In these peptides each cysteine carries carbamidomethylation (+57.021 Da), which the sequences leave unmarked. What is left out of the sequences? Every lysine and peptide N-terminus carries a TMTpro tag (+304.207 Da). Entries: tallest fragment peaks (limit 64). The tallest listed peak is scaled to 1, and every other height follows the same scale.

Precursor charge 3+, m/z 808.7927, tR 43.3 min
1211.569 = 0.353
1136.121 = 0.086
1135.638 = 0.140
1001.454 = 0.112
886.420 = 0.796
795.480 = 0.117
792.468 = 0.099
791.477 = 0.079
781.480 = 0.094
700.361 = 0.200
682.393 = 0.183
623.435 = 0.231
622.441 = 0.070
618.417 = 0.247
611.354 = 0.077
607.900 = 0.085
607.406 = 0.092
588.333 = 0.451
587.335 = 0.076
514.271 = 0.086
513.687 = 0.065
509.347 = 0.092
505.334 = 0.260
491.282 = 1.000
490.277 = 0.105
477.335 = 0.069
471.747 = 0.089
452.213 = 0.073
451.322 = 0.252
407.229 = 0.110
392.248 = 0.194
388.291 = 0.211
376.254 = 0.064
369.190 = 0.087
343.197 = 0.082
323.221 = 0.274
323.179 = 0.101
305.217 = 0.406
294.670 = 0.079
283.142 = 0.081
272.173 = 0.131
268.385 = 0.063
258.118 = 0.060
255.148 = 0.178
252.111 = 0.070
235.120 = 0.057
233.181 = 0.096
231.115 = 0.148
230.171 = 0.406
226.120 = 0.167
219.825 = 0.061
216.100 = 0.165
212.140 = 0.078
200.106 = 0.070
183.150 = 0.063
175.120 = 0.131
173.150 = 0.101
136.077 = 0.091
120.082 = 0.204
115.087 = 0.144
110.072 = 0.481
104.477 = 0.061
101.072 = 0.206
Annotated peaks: y1 at 175.120 | y2 at 272.173 | y5 at 514.271 | y6 at 700.361 | y8 at 886.420 | y9 at 1001.454 | y11 at 1211.569 | b1 at 392.248 | b2 at 505.334 | b3 at 618.417 | b4 at 781.480 | y2-NH3 at 255.148 | y3-NH3 at 369.190 | a2 at 477.335 | internal-ANP at 283.142 | immonium Y at 136.077 | whole tag at 305.217
Best candidate: SLIYKPLDGEWGANPR
Match probability: 99%
Elemental formula: C99[13C]14H176N24[15N]4O30 | Theoretical neutral mass: 2423.3458 Da | Share of listed intensity explained: 33% | Protein: PH-interacting protein (Phip, Q8VDD9) | Protein positions: 1146-1161 | Precursor neutral mass: 2423.356 Da

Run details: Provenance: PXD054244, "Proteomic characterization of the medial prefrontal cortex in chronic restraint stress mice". Species sampled: Mus musculus. The sample: material: medial prefrontal cortex. Digestion was done with trypsin. The mass spectrometer used for acquisition was Orbitrap Fusion Lumos.